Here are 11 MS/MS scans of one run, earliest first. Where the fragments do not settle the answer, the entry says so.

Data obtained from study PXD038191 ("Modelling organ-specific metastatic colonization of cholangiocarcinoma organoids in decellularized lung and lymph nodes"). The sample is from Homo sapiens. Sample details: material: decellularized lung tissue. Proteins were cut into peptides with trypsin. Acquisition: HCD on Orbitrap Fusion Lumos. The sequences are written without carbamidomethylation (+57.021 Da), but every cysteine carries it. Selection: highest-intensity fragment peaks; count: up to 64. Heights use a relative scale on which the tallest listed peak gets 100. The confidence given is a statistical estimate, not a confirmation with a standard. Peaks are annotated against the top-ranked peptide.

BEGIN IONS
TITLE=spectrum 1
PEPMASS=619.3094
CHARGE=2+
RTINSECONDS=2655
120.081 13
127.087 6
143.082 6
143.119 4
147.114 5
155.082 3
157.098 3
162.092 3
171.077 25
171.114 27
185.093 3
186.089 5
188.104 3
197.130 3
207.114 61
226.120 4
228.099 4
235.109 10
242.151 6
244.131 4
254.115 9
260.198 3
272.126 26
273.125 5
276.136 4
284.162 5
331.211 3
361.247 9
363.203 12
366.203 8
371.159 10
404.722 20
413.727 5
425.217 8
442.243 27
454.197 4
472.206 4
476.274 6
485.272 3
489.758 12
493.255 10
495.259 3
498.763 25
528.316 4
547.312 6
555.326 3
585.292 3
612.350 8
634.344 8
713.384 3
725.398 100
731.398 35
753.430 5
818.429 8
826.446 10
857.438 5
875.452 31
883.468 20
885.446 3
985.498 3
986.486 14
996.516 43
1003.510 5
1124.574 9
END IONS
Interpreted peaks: y1 at 147.11 | y2 at 260.20 | y3 at 361.25 | y4 at 476.27 | y5 at 547.31 | y6 at 634.34 | y7 at 731.40 | y7(2+) at 366.20 | y8 at 818.43 | y9 at 875.45 | y10 at 1003.51 | b2 at 235.11 | y7-18 at 713.38 | y9-18 at 857.44 | y10-18 at 985.50 | y10-17 at 986.49 | y10-18(2+) at 493.26 | a2 at 207.11 | int SPS-18 at 254.12 | int SPS at 272.13 | int PSAD at 371.16 | int PSADT at 472.21 | int PSADTL at 585.29 | imm. F at 120.08
Peptide: SFQGSPSADTLK (99%)

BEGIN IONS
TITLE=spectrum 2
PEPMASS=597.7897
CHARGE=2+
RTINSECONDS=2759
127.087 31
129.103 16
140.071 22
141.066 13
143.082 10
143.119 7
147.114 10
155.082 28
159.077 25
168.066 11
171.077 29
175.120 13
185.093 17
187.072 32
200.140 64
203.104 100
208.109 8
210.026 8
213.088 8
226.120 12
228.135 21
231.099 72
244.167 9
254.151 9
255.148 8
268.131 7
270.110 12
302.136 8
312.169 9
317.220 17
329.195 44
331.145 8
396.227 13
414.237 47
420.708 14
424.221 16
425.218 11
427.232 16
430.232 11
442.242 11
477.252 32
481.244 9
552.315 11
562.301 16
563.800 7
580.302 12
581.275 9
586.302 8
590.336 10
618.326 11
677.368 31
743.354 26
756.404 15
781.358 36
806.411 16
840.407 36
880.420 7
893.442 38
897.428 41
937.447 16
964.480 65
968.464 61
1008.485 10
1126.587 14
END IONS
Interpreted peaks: y1 at 147.11 | y3 at 317.22 | y4 at 477.25 | y5 at 590.34 | y6 at 677.37 | y7 at 806.41 | y8 at 893.44 | y9 at 964.48 | b2 at 231.10 | b3 at 302.14 | y1-18 at 129.10 | b2-18 at 213.09 | a2 at 203.10 | int LCG at 331.15
Peptide: TEASESLCGLK (99%)

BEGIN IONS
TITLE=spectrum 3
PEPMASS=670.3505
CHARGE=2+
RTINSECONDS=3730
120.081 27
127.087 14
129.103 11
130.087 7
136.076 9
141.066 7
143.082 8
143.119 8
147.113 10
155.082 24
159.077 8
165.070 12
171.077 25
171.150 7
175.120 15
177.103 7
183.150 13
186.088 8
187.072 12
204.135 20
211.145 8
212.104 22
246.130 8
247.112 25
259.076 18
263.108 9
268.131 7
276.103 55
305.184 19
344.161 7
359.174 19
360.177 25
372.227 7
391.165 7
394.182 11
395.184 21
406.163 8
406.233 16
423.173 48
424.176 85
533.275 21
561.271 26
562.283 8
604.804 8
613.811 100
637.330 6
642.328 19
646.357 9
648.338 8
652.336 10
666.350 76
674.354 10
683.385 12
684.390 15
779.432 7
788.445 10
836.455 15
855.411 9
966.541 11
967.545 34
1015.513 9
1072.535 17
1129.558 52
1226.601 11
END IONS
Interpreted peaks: no ion series assigned
Peptide: unassigned

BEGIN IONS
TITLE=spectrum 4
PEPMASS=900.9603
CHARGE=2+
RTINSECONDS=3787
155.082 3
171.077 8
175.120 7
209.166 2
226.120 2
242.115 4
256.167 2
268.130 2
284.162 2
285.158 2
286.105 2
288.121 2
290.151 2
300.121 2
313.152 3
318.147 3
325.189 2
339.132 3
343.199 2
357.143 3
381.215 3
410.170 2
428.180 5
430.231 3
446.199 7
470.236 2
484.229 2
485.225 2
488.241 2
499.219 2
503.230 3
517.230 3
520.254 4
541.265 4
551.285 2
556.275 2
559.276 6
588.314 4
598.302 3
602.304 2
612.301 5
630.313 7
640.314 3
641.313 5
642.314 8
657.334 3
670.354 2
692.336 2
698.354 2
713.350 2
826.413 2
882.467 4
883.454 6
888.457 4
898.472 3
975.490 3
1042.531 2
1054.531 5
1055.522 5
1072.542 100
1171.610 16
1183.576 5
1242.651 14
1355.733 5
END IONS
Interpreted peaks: y1 at 175.12 | y7 at 692.34 | y9 at 888.46 | y10 at 975.49 | y11 at 1072.54 | y12 at 1171.61 | y13 at 1242.65 | y14 at 1355.73 | b3 at 288.12 | b6 at 559.28 | b7 at 630.31 | y11-18 at 1054.53 | y11-17 at 1055.52 | b4-18 at 357.14 | b5-18 at 428.18 | b6-18 at 541.27 | b7-18 at 612.30 | int ALA at 256.17 | int VPS at 284.16 | int SALA at 343.20 | int VPSP at 381.22 | int PVSNSA at 556.28
Peptide: AN(deam)TSALAVPSPVSNSASAR (95%)

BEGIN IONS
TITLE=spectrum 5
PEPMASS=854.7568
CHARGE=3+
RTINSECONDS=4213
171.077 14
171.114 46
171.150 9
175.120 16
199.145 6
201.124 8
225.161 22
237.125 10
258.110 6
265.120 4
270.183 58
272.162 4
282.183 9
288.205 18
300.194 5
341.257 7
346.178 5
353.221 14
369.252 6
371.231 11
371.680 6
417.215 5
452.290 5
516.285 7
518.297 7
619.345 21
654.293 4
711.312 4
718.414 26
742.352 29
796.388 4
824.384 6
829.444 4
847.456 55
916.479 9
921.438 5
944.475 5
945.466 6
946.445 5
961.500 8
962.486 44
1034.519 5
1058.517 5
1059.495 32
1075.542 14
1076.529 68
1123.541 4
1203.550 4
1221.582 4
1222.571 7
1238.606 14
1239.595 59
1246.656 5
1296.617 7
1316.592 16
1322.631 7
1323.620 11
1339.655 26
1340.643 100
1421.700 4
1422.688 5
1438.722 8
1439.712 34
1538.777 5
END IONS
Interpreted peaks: y1 at 175.12 | y7 at 742.35 | y7(2+) at 371.68 | y9 at 946.45 | y10 at 1059.50 | y12 at 1203.55 | y13 at 1316.59
Peptide: IVPLP(ox)GP(ox)P(ox)GAEGLP(ox)GSP(ox)GFP(ox)GPQGDR (20%); or IVP(ox)LP(ox)GPP(ox)GAEGLP(ox)GSP(ox)GFP(ox)GPQGDR (15%); or none of these (65%)
The fragments leave the site open.

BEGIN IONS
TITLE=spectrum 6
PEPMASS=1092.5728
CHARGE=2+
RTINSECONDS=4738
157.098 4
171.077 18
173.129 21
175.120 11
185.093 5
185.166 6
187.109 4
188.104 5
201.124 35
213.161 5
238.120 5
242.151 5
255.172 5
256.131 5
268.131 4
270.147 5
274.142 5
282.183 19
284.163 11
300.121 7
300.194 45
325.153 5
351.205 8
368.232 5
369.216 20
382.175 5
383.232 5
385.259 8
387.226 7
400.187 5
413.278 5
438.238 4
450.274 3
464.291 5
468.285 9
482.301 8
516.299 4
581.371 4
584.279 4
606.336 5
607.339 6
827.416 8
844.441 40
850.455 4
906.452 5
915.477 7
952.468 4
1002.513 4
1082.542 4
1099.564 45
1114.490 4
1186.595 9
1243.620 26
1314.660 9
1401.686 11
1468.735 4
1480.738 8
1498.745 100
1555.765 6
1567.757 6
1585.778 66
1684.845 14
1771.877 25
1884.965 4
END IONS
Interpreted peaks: y1 at 175.12 | y3 at 385.26 | y4 at 516.30 | y8 at 844.44 | y9 at 915.48 | y10 at 1002.51 | y11 at 1099.56 | y12 at 1186.60 | y13 at 1243.62 | y14 at 1314.66 | y15 at 1401.69 | y16 at 1498.75 | y17 at 1585.78 | y18 at 1684.85 | y19 at 1771.88 | y20 at 1884.97 | b2 at 201.12 | b3 at 300.19 | b4 at 413.28 | y3-17 at 368.23 | y8-17 at 827.42 | y11-17 at 1082.54 | y16-18 at 1480.74 | y17-18 at 1567.76 | b3-18 at 282.18 | b5-18 at 482.30 | b6-18 at 581.37 | a2 at 173.13 | int SP-28 at 157.10 | int SP at 185.09 | int IV-28 at 185.17 | int SV at 187.11 | int IV at 213.16 | int PSA-18 at 238.12 | int PSA at 256.13 | int SVS at 274.14 | int VSP at 284.16 | int ISVS at 387.23 | int PSAGS at 400.19
Peptide: SIVISVSPSAGSPSAPGSSMPIR (99%)

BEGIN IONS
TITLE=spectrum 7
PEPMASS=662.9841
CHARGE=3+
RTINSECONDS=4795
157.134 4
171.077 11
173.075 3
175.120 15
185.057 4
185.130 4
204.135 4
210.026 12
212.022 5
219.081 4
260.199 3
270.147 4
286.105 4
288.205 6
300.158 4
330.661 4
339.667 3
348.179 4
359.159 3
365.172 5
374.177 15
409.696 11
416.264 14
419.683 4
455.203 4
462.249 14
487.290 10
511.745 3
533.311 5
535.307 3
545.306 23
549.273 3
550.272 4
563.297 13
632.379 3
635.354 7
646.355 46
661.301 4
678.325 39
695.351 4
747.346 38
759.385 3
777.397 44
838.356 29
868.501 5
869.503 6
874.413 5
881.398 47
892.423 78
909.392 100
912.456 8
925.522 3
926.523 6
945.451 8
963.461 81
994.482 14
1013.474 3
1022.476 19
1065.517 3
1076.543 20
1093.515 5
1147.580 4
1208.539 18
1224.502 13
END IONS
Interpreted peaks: y1 at 175.12 | y2 at 288.21 | y3 at 416.26 | y4 at 545.31 | y5 at 646.36 | y6 at 777.40 | y7 at 892.42 | y8 at 963.46 | y9 at 1076.54 | y10 at 1147.58 | b4 at 462.25 | b5 at 563.30 | b6 at 678.33 | b6(2+) at 339.67 | b7 at 838.36 | b7(2+) at 419.68 | b8 at 909.39 | b8(2+) at 455.20 | b9 at 1022.48 | b9(2+) at 511.75 | b10 at 1093.52 | b11 at 1208.54 | y6-18 at 759.39 | y7-18 at 874.41 | y8-18 at 945.45 | b6-17 at 661.30 | b6-18(2+) at 330.66 | a8 at 881.40 | a9 at 994.48 | a10 at 1065.52 | int AL-28 at 157.13 | int AL at 185.13 | int LAN(deam) at 300.16 | int TEQ at 359.16
Peptide: RGTFTDCALAN(deam)MTEQIR selected as M+2 (90%)

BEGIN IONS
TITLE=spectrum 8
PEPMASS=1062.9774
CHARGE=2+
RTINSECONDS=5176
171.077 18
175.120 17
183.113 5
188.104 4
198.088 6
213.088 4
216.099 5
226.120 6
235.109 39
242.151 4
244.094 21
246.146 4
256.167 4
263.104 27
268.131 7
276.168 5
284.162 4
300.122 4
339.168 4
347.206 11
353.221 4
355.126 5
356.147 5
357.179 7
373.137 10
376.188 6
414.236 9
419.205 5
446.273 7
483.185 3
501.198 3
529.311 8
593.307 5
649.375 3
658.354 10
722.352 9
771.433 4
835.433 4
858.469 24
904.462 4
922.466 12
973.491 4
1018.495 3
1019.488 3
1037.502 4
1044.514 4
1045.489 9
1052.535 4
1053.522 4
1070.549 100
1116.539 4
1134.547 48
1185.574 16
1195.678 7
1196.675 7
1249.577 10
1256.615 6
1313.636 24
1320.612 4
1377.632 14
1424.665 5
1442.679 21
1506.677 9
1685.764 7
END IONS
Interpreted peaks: y1 at 175.12 | y2 at 276.17 | y3 at 347.21 | y4 at 446.27 | y5 at 593.31 | y6 at 722.35 | y7 at 835.43 | y8 at 922.47 | y9 at 1037.50 | y10 at 1134.55 | y11 at 1249.58 | y12 at 1320.61 | y13 at 1377.63 | y14 at 1506.68 | b2 at 263.10 | b3 at 376.19 | y5-64 at 529.31 | y6-64 at 658.35 | y7-64 at 771.43 | y8-64 at 858.47 | y8-18 at 904.46 | y9-64 at 973.49 | y9-18 at 1019.49 | y10-64 at 1070.55 | y10-18 at 1116.54 | y11-64 at 1185.57 | y12-64 at 1256.62 | y13-64 at 1313.64 | y14-64 at 1442.68 | y16-64 at 1685.76 | a2 at 235.11 | int GAD at 244.09 | int PDS at 300.12 | int N(deam)QE-18 at 355.13 | int LN(deam)Q at 357.18 | int N(deam)QE at 373.14
Peptide: DFLN(deam)QEGADPDSIEM(ox)VATR (80%); or DFLNQ(deam)EGADPDSIEM(ox)VATR (15%)
The fragments leave the site open.

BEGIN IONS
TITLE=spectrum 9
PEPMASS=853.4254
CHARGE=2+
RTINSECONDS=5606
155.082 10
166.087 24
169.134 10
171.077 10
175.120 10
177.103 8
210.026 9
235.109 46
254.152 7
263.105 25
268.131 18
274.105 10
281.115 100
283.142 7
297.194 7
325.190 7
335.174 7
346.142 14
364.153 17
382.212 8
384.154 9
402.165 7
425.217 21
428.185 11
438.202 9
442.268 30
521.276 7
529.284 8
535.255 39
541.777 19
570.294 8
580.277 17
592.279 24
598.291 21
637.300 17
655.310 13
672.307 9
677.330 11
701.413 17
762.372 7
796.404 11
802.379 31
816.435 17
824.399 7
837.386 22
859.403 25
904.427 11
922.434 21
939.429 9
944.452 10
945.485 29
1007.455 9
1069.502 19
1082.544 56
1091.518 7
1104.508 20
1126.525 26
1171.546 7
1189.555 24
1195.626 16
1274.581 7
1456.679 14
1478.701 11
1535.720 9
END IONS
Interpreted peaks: y1 at 175.12 | y5 at 701.41 | y6 at 816.44 | y7 at 945.49 | y8 at 1082.54 | y8(2+) at 541.78 | y9 at 1195.63 | b2 at 263.11 | b3 at 364.15 | b3-18 at 346.14 | a2 at 235.11
Peptide: FN(deam)TFIHEDIWNIR (98%)

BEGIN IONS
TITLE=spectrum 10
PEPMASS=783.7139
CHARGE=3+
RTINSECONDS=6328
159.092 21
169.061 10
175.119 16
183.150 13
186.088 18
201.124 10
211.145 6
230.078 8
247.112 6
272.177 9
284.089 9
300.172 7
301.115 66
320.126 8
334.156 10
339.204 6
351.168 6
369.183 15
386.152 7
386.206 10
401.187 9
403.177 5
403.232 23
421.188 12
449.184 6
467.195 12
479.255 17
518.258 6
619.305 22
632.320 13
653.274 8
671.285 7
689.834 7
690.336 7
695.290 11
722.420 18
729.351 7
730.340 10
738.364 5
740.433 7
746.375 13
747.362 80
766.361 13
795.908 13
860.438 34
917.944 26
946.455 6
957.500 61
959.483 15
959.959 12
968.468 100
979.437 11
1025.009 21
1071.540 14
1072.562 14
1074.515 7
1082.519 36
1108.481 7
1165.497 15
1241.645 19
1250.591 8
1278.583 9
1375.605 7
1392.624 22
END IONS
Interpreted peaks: y1 at 175.12 | y3 at 403.23 | y4 at 518.26 | y5 at 619.31 | y6 at 747.36 | y7 at 860.44 | y8 at 957.50 | y8(2+) at 479.26 | y9 at 1071.54 | y11 at 1241.65 | y12(2+) at 689.83 | y13(2+) at 746.38 | y14(2+) at 795.91 | y16(2+) at 917.94 | y17(2+) at 968.47 | y18(2+) at 1025.01 | y19(2+) at 1082.52 | b2 at 186.09 | b3 at 301.12 | b10 at 1108.48 | b11 at 1165.50 | b12 at 1278.58 | b13 at 1392.62 | y3-17 at 386.21 | y6-18 at 729.35 | y6-17 at 730.34 | y17-17(2+) at 959.96 | b2-17 at 169.06 | b3-17 at 284.09 | b13-17 at 1375.61 | a12 at 1250.59 | int PI-28 at 183.15 | int PI at 211.15 | int ND at 230.08 | int PIQ at 339.20 | y12(2+) M+1 at 690.34
Peptide: ANDITDEVLDGLNPIQTDVER with a sodium ion in place of a proton (+21.982 Da); the site is not settled (90%)

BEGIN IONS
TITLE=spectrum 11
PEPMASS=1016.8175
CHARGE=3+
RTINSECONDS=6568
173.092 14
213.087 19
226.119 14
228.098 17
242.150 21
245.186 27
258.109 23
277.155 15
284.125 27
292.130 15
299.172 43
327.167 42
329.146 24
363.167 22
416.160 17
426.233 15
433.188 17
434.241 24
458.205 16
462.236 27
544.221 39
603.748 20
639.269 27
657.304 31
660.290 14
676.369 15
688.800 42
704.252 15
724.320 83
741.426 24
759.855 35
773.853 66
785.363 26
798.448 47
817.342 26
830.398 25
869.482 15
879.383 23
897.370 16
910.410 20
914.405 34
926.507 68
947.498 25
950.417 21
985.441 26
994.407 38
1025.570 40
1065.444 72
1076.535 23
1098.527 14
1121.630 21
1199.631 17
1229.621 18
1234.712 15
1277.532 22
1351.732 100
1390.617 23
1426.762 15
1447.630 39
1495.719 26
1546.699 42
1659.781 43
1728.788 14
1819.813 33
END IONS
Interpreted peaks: y2 at 245.19 | y11 at 1229.62 | b3 at 284.13 | b9 at 879.38 | b10 at 950.42 | b11 at 1065.44 | b13 at 1277.53 | b13(2+) at 639.27 | b14 at 1390.62 | b15 at 1447.63 | b15(2+) at 724.32 | b16 at 1546.70 | b16(2+) at 773.85 | b17 at 1659.78 | b17(2+) at 830.40 | b18 at 1819.81 | b18(2+) at 910.41 | int QEA at 329.15 | int CPTG at 416.16 | int PTGCQ at 544.22 | int PTGCQL at 657.30
Peptide: APDAGGCLHADPDLGVLCPTGCQLQEALL (90%)